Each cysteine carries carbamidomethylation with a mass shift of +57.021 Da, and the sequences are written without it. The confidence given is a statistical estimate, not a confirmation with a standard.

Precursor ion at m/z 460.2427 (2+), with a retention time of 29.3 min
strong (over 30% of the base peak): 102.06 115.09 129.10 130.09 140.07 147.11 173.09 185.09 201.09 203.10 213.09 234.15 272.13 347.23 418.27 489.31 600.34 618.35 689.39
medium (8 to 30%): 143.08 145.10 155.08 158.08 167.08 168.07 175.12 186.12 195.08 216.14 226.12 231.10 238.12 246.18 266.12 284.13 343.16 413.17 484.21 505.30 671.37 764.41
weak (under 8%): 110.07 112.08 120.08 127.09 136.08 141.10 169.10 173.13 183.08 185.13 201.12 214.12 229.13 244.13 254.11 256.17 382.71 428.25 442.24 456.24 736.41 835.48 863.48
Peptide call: ETAEAALSK
Confidence in the match: high, 99%
Chemical formula: C38H66N10O16; Error: +5.5 ppm; Explained intensity: 70%; Bond coverage: 7 of 8; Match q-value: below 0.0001; Species: Candida albicans; Measured neutral mass: 918.471 Da
Peak assignments: [(102.06, "a1"), (115.09, "AA-CO internal"), (129.10, "y1-H2O"), (130.09, "y1-NH3"), (143.08, "AA internal"), (145.10, "TA-CO internal"), (147.11, "y1"), (155.08, "TA-H2O internal"), (173.09, "TA internal"), (183.08, "AE-H2O internal"), (185.13, "AL internal"), (201.09, "AE internal"), (201.12, "y4-NH3++"), (203.10, "a2"), (213.09, "b2-H2O"), (216.14, "y2-H2O"), (231.10, "b2"), (234.15, "y2"), (254.11, "AEA-H2O internal"), (256.17, "AAL internal"), (272.13, "AEA internal"), (284.13, "b3-H2O"), (343.16, "AEAA internal"), (347.23, "y3"), (413.17, "b4-H2O"), (418.27, "y4"), (484.21, "b5-H2O"), (489.31, "y5"), (600.34, "y6-H2O"), (618.35, "y6"), (671.37, "y7-H2O"), (689.39, "y7")]

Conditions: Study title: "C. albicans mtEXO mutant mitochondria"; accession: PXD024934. The sample was prepared from Candida albicans. The sample: material: isolated mitochondria; extract: FASP trypsin digest. Digestion enzyme: trypsin. Peptides were fragmented with HCD and the spectra were recorded on LTQ Orbitrap Elite.